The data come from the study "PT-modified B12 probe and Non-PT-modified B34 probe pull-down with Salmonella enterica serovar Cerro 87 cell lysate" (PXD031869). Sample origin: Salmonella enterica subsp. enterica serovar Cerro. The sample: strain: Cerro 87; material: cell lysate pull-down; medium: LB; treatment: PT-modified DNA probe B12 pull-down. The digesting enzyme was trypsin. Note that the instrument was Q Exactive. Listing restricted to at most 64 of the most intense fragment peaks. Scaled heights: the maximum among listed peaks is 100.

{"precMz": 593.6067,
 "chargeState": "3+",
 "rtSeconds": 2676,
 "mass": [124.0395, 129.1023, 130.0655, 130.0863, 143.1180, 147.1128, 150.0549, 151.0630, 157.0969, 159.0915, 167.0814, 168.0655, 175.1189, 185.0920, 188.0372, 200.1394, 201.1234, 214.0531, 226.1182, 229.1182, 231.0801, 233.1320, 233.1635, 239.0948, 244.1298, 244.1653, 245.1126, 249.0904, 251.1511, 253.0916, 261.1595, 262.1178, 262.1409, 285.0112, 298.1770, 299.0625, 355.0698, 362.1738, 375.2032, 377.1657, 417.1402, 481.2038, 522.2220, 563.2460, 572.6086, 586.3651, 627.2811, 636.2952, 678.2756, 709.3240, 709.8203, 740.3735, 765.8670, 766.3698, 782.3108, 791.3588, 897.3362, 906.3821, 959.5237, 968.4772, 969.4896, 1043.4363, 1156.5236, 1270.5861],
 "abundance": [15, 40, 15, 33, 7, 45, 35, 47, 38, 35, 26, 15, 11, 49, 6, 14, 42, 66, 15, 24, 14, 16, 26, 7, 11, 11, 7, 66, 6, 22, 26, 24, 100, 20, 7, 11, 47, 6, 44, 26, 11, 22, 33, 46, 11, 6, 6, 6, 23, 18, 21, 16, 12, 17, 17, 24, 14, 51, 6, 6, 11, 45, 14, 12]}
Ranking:
  TM[Oxidation]LFNIHDLDWDDK	confident
Chemical formula: C79H115N19O26S | Calculated mass: 1777.7981 Da | Mass error: +0.1 ppm | Share of listed intensity explained: 66% | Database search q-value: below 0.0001 | Neutral mass: 1777.798 Da | Order not fixed by the main ion series: T1-M2
Annotation: 129.1023 y1-H2O, 130.0863 y1-NH3, 147.1128 y1, 159.0915 W immonium, 185.0920 b2-CH4SO, 201.1234 DL-CO internal, 229.1182 DL internal, 231.0801 b2-H2O, 233.1635 LF-CO internal, 244.1298 y2-H2O, 245.1126 y2-NH3, 249.0904 b2, 251.1511 IH internal, 253.0916 HD internal, 261.1595 LF internal, 262.1178 FN internal, 262.1409 y2, 298.1770 b3-CH4SO, 362.1738 b3, 375.2032 LFN internal, 377.1657 y3, 417.1402 DWD internal, 481.2038 HDLD internal, 522.2220 y8++, 563.2460 y4, 627.2811 y10-NH3++, 678.2756 y5, 709.3240 y11++, 709.8203 y11++ isotope, 765.8670 y12++, 766.3698 y12++ isotope, 791.3588 y6, 906.3821 y7, 1043.4363 y8, 1156.5236 y9, 1270.5861 y10